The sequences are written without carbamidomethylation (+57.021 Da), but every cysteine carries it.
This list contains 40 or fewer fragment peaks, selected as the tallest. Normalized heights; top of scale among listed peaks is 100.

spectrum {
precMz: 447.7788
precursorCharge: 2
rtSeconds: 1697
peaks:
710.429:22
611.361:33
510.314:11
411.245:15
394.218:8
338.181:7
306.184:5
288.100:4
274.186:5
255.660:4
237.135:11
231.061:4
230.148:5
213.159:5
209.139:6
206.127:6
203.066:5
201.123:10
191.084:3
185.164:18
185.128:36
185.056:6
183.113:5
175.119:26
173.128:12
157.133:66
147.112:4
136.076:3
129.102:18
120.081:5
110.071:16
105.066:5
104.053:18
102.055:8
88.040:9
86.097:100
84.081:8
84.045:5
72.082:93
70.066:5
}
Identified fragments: y1 (175.119); y2 (274.186); y3 (411.245); y4 (510.314); y4 2+ (255.660); y5 (611.361); y5 2+ (306.184); y6 (710.429); b2 (185.128); y3-NH3 (394.218); a2 (157.133); VT-CO internal (173.128); VT-H2O internal (183.113); LV-CO internal (185.164); VT internal (201.123); VH-CO internal (209.139); LV internal (213.159); VH internal (237.135); TVH internal (338.181); imm(V) (72.082); imm(L/I) (86.097); imm(H) (110.071)
Likeliest peptide: ALVTVHVR (near certain)
Precursor error: -1.8 ppm
Intensity explained: 81%
Bond coverage: 6 of 7
Residues whose order the peaks leave open: A1-L2

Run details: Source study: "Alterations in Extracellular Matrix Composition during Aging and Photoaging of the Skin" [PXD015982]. Source species: Homo sapiens. Sample conditions: material: skin, inner arm (sun-protected). Cleaved with trypsin. The measurements were made on LTQ Orbitrap Velos.